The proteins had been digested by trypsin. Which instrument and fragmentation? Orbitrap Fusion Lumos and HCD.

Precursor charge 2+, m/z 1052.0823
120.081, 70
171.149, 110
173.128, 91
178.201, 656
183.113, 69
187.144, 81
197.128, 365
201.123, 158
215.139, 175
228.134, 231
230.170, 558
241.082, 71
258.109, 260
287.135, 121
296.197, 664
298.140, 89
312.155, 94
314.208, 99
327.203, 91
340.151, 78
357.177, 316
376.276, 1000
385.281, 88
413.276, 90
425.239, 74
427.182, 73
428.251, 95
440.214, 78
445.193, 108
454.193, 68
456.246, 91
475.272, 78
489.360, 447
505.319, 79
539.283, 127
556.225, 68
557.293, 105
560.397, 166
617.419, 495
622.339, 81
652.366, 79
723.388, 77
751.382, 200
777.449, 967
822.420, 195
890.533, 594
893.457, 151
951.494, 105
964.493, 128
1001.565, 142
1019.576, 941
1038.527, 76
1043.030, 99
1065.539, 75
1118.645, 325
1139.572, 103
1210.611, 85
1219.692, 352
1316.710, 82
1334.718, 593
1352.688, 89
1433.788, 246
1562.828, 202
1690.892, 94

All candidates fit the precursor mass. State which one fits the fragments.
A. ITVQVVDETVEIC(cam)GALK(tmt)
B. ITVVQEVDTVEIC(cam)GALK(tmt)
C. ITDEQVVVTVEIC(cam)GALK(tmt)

Candidate B, ITVVQEVDTVEIC(cam)GALK(tmt).

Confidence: almost certain, 99%
Fragment assignments:
y1+: 376.276
y5+: 777.449
y7+: 1019.576
b3-H2O+: 296.197
y6+: 890.533
y10+: 1334.718
whole tag: 230.170
y4+: 617.419
y2+: 489.360
b2-H2O+: 197.128
y9+: 1219.692
y8+: 1118.645
int. VQE: 357.177
int. QE: 258.109
y11+: 1433.788
int. VQ: 228.134
y12+: 1562.828
b2+: 215.139
y3+: 560.397
int. TV: 201.123
y7-H2O+: 1001.565
int. EVDT: 445.193
b3+: 314.208
int. TVVQ: 428.251
y13+: 1690.892
int. TV-CO: 173.128
int. VVQE: 456.246
int. VVQ: 327.203
b4+: 413.276
a4+: 385.281
y10-H2O+: 1316.710
a2+: 187.144
b6-H2O+: 652.366
int. TV-H2O: 183.113